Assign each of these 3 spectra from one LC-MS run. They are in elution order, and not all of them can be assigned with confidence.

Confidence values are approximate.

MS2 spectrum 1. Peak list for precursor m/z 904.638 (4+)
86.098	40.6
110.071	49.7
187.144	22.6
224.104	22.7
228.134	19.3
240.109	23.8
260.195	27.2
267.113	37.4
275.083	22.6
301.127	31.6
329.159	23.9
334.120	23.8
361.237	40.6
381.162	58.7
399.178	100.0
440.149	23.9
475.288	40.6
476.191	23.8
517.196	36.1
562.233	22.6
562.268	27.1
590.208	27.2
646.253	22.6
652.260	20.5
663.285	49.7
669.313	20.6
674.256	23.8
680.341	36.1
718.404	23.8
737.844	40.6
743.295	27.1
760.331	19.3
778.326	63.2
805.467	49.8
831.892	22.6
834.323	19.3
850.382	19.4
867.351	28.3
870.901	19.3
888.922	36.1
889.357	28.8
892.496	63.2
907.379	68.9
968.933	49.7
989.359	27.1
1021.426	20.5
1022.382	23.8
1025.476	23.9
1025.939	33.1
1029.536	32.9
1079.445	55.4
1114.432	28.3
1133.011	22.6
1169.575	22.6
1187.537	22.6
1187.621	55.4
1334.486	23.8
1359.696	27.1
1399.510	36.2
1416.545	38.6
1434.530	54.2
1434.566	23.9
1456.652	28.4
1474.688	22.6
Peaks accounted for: 86.098 -> imm. L/I; 110.071 -> imm. H; 260.195 -> y2; 275.083 -> internal NCG; 361.237 -> y3; 381.162 -> b6-H2O++; 475.288 -> y4; 517.196 -> internal HYTD; 646.253 -> b5-H2O; 888.922 -> y18++; 968.933 -> y20++; 1022.382 -> b8; 1025.939 -> y21++; 1079.445 -> b9; 1133.011 -> y23++; 1334.486 -> b12-NH3; 1434.566 -> b13-H2O
Interpretation: DFHYTDENGNGTTINCGGSTNSNGTHSSNGTNTLK [probable]
Formula: C144H219N47O61S

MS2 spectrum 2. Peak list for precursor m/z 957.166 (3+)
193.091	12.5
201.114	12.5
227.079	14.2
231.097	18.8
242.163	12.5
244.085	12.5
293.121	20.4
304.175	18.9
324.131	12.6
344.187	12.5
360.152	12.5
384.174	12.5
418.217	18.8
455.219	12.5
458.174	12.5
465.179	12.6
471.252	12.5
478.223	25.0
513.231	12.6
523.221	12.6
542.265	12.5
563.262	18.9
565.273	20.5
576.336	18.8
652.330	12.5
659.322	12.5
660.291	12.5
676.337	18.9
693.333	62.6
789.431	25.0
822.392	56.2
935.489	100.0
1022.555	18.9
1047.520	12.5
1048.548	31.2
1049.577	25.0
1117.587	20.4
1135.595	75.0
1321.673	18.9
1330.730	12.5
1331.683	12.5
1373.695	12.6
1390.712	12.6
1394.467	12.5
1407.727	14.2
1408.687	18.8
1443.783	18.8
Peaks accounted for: 293.121 -> internal YE; 304.175 -> y2; 418.217 -> y3; 565.273 -> y4; 576.336 -> b5; 652.330 -> y11-NH3++; 676.337 -> y5-NH3; 693.333 -> y5; 789.431 -> b7; 822.392 -> y6; 935.489 -> y7; 1048.548 -> y8; 1117.587 -> y9-H2O; 1135.595 -> y9; 1321.673 -> y24++; 1330.730 -> b13-H2O; 1331.683 -> b13-NH3; 1390.712 -> y12-NH3; 1407.727 -> y12; 1443.783 -> b14-H2O
Interpretation: IIGYENVSLGTNSISNASLIEQFNER isolated at M+1 [uncertain]; else IIGYENVSLGTNSISN(deam)ASLIEQFNER [outside chance]; else IIGYENVSLGTN(deam)SISNASLIEQFNER [outside chance]
A deamidated peptide is hard to tell from a heavier isotope of the unmodified one.

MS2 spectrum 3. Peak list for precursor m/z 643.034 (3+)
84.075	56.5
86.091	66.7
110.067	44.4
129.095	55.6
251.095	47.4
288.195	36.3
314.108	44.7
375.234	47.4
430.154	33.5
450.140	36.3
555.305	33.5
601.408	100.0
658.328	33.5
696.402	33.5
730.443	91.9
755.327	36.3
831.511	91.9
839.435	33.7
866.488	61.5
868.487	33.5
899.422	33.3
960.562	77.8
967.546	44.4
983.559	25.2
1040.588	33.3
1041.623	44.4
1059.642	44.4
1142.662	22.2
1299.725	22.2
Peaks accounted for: 288.195 -> y2; 375.234 -> y3; 430.154 -> internal GNEE; 601.408 -> y5; 730.443 -> y6; 831.511 -> y7; 868.487 -> b8; 960.562 -> y8; 967.546 -> b9; 1041.623 -> y9-H2O; 1059.642 -> y9; 1299.725 -> y11-H2O
Interpretation: ILVLGNEEVETEILSIR [probable]
Formula: C85H147N21O29 | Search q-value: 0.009

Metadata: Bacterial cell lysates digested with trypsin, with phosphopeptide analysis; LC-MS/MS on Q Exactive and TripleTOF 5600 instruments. The sample: organism: Helicobacter pylori. Proteolytic enzyme: trypsin.